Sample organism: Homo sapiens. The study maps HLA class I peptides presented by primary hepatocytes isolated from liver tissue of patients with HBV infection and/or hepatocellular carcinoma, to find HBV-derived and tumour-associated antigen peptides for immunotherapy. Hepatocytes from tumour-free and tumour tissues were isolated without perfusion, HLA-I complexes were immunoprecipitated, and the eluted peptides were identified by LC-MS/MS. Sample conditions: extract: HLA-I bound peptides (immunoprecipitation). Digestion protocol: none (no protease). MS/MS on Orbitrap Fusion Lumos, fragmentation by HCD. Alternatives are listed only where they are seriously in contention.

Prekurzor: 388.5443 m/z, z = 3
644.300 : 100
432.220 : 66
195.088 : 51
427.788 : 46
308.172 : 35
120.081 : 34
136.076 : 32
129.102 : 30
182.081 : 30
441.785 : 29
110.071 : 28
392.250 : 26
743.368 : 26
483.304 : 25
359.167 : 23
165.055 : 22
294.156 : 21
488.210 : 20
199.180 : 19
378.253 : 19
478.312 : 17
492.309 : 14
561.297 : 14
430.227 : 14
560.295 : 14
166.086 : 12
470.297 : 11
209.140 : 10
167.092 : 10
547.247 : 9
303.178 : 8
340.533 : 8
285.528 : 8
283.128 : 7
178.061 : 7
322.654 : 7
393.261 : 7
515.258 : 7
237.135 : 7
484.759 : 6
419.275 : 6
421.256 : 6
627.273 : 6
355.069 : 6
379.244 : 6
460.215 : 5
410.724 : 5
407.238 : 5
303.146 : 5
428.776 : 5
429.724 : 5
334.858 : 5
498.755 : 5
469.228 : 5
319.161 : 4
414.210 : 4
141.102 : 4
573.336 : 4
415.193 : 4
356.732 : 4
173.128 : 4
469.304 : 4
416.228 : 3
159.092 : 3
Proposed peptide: LIGHVPDQRE
Confidence: 99%
Mods: none
Monoisotopic mass: 1162.6095 Da
Matched intensity: 35%
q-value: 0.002
Protein: Phosphoenolpyruvate carboxykinase [GTP], mitochondrial (PCK2, Q16822)
Protein's organism: Homo sapiens
Residues whose order the peaks leave open: G3-H4, Q8-E10
Explained peaks: imm(H) (110.07) | a2 (199.18) | GHV internal (294.16) | IGH internal (308.17) | y5(2+) (322.65) | a4 (393.26) | IGHV internal (407.24) | y3-H2O (414.21) | y3-NH3 (415.19) | b4 (421.26) | y3 (432.22) | y8(2+) (469.23) | y4 (547.25) | y5-NH3 (627.27) | y5 (644.30) | y6 (743.37)